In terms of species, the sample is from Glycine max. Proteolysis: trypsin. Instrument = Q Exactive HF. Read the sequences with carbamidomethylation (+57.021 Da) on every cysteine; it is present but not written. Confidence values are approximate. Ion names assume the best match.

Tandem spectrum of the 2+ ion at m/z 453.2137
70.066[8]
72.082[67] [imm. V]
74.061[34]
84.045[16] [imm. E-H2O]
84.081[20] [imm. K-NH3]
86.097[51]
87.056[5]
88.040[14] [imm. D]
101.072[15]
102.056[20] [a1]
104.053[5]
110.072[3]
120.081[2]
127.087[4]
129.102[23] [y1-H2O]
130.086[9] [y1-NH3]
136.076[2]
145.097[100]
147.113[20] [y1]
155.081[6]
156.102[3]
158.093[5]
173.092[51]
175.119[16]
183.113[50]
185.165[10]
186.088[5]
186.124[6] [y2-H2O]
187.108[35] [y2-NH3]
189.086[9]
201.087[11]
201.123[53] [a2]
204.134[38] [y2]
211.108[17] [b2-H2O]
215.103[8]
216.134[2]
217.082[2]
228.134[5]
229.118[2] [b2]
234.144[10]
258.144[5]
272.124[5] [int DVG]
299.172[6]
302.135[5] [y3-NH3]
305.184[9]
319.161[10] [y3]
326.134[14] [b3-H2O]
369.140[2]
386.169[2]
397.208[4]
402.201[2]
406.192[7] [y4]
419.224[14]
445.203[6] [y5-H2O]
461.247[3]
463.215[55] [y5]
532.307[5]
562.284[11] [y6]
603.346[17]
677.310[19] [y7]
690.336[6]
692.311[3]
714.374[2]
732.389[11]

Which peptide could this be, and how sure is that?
{"EVDVGSDGK": 0.99}
Probably mixed in: TAEAINASK, 2+, precursor 452.74. Ions: b2 173.092, y2 234.144, y3 305.184, y4 419.224, y5 532.307, y6 603.346, y7 732.389